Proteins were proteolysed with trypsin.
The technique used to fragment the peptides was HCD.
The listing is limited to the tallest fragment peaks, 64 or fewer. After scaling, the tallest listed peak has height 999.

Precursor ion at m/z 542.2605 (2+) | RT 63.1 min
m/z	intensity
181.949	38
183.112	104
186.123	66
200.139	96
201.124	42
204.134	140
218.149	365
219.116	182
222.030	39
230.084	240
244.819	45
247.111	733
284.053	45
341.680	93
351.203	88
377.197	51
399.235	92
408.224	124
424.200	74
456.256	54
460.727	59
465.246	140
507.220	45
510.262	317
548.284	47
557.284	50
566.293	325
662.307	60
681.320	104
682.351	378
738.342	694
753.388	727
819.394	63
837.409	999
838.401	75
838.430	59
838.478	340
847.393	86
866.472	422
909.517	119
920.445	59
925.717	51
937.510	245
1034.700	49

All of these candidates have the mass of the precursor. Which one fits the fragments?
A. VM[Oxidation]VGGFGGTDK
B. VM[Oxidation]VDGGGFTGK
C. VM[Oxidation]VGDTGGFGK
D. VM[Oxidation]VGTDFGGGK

The answer is C, VM[Oxidation]VGDTGGFGK. Matched b and y ion counts: 4 for A, 5 for B, 9 for C and 6 for D.

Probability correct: 0.99
Peak identities: b2-CH4SO 183.112, y2-H2O 186.123, y2 204.134, a2 219.116, b2 247.111, y3 351.203, y4 408.224, y5 465.246, precursor-CH4SO^2 510.262, y6-H2O 548.284, y6 566.293, y7 681.320, y8 738.342, y9-H2O 819.394, y9 837.409, y10-CH4SO 920.445
Likely also present: RIEGPEAIAK, charge 2, m/z 542.31; its peaks: y2 218.149, b3 399.235, b4 456.256, b6 682.351, b7 753.388, b8 866.472, b9 937.510